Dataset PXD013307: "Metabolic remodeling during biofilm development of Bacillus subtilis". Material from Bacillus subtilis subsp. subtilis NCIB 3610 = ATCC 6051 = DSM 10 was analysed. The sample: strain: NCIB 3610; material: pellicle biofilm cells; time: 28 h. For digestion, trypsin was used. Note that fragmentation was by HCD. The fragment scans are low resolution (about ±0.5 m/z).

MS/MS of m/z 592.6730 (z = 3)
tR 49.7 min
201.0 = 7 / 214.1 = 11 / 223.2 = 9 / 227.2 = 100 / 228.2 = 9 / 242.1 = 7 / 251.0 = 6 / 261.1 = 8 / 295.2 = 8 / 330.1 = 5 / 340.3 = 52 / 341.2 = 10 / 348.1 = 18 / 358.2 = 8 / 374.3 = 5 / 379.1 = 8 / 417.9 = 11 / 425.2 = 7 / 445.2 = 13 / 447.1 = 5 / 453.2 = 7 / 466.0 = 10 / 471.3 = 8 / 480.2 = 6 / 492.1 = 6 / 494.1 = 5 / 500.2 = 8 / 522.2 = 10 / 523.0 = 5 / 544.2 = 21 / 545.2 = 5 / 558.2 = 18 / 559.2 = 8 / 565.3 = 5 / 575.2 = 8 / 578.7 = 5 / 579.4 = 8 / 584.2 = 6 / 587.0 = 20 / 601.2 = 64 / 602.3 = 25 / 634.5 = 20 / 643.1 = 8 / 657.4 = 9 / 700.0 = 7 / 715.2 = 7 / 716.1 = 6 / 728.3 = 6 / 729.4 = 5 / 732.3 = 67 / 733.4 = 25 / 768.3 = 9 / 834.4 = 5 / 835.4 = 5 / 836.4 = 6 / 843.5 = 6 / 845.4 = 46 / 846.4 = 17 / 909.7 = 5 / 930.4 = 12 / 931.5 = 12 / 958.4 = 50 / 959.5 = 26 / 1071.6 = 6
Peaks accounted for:
  374.3 y3
  445.2 y4
  223.2 y4 2+
  558.2 y5
  657.4 y6
  843.5 y8
  930.4 y9
  466.0 y9 2+
  522.2 y10 2+
  643.1 y12 2+
  768.3 y14 2+
  242.1 b2
  492.1 b4
  601.2 b11-H2O 2+
  214.1 a2
  559.2 y5 isotope
Sequence: QLSYQLLSDAVLAAKR
Confidence: almost certain
PTMs: none
Formula: C79H134N22O24
Calculated mass: 1774.9941 Da
Precursor error: +1.7 ppm
Matched intensity: 22%
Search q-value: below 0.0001
Observed mass: 1774.997 Da
Order not fixed by the main ion series: Q1-L2, S3-Y4, Q5-L6, D9-A10, A14-R16